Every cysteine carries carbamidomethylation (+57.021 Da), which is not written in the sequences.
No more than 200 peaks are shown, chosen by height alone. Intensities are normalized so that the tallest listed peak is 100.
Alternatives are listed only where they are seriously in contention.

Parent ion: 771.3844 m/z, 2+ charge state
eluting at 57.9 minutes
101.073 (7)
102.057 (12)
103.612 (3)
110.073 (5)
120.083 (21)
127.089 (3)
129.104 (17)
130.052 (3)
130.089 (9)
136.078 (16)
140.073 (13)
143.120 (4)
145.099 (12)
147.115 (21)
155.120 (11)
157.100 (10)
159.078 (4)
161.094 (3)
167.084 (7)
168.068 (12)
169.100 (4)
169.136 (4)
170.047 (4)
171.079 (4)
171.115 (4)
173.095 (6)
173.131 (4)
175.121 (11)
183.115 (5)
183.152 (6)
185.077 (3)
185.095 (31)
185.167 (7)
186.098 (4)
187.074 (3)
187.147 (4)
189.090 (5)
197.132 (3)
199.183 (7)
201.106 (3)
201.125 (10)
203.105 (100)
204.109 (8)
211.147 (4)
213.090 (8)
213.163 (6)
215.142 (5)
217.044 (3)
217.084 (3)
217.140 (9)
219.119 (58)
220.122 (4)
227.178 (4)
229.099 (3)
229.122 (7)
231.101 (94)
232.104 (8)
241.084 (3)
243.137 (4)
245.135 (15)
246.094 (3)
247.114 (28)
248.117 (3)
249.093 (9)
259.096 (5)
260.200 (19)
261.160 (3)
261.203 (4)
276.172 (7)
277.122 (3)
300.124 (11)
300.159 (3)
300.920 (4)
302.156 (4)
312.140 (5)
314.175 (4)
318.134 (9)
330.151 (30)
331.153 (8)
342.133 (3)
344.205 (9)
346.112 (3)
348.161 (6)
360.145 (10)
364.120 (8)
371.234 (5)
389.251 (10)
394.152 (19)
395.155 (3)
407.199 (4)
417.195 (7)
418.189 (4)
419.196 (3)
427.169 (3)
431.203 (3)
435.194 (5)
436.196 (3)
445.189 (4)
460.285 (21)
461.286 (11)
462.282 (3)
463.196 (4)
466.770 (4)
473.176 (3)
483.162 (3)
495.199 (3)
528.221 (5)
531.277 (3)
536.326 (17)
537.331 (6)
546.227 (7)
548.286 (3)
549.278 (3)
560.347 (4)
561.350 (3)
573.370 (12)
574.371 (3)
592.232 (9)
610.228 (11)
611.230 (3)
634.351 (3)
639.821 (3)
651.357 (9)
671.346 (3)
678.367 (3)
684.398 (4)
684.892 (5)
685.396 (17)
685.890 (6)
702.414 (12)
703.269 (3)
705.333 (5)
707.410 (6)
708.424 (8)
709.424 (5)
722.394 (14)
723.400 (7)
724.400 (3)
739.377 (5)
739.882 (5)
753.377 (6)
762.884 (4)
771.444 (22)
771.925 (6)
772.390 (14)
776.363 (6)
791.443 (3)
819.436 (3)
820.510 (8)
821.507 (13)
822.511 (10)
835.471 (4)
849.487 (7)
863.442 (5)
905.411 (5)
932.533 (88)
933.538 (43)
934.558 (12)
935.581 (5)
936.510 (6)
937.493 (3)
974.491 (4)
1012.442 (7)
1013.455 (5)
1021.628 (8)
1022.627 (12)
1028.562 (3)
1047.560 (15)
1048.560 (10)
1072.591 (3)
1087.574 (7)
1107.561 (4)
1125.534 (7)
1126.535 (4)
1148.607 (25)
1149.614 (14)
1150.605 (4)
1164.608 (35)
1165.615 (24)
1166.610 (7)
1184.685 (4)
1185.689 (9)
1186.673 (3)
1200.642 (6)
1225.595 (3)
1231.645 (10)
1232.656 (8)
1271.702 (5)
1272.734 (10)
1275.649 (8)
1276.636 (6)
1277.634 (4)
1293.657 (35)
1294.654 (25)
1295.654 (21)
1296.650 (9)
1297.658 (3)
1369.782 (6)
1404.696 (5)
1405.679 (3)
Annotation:
175.121: y1
276.172: y2
536.326: y4
651.357: y5
722.394: y6
835.471: y7
932.533: y8
466.770: y8²⁺
1047.560: y9
1148.607: y10
247.114: b2
394.152: b3
495.199: b4
610.228: b5
1231.645: y11-CH4SO
183.115: b2-CH4SO
330.151: b3-CH4SO
431.203: b4-CH4SO
546.227: b5-CH4SO
219.119: a2
739.377: precursor-CH4SO²⁺
300.159: internal IAD
346.112: internal M[Oxidation]TD-H2O
348.161: internal VM[Oxidation]T
364.120: internal M[Oxidation]TD
120.083: imm F
220.122: a2 isotope
248.117: b2 isotope
331.153: b3-CH4SO isotope
395.155: b3 isotope
537.331: y4 isotope
611.230: b5 isotope
723.400: y6 isotope
724.400: y6 2nd isotope
739.882: precursor-CH4SO²⁺ isotope
933.538: y8 isotope
1048.560: y9 isotope
1149.614: y10 isotope
1232.656: y11-CH4SO isotope
Call: M[Oxidation]VM[Oxidation]TDPIADFLTR - confident, 99%
Modified residues: oxidation on M1 and oxidation on M3; Elemental formula: C66H108N16O22S2; Precursor error: +18.0 ppm; Matched intensity: 28%; Order not shown by the fragments: M1-V2, F10-L11

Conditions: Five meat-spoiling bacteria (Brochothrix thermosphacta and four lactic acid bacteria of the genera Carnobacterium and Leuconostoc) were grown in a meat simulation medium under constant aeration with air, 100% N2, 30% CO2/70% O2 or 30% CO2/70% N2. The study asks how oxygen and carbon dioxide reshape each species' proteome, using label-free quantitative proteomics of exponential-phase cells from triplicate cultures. Sample details: material: bacterial cells; medium: meat simulation medium; time: exponential growth phase. Enzyme used for proteolysis: trypsin. Acquisition: HCD on Q Exactive HF-X.